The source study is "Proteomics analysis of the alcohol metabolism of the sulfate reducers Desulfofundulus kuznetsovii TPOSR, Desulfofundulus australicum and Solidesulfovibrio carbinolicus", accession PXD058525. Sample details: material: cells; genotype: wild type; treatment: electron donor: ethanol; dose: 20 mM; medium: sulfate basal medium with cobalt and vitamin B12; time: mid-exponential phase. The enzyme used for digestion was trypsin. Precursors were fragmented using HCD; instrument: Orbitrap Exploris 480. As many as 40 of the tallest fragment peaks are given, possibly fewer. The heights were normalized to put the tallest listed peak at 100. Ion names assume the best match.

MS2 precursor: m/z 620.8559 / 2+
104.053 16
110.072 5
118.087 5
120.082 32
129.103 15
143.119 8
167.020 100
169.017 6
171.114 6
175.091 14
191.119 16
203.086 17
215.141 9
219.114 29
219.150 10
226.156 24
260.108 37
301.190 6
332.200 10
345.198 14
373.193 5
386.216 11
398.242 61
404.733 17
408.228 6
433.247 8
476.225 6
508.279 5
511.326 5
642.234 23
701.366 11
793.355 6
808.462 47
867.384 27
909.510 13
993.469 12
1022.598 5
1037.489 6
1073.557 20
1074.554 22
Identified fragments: imm(F) (120.082) | y1-H2O (129.103) | a2 (191.119) | b2 (219.114) | y3 (301.190) | b3 (332.200) | y4 (398.242) | y8 2+ (404.733) | b4 (433.247) | int. PAELP (508.279) | y5 (511.326) | y8 (808.462) | y9 (909.510) | y10 (1022.598)
Candidate: FALTPAELPPGK
Chance of being right: 99%
Competing matches: nothing close
Mods: none | Molecular formula: C59H93N13O16 | Theoretical neutral mass: 1239.6863 Da | Precursor error: +8.8 ppm | Matched intensity: 39% | Bond coverage: 6 of 11 | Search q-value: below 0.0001 | From protein: Glycosyltransferase RgtA/B/C/D-like domain-containing protein (C3Y92_19470, A0A4P6HT11) | Location: 649-660 | Observed mass: 1239.697 Da | Stretches of unproven order: F1-A2, P5-E7, P10-K12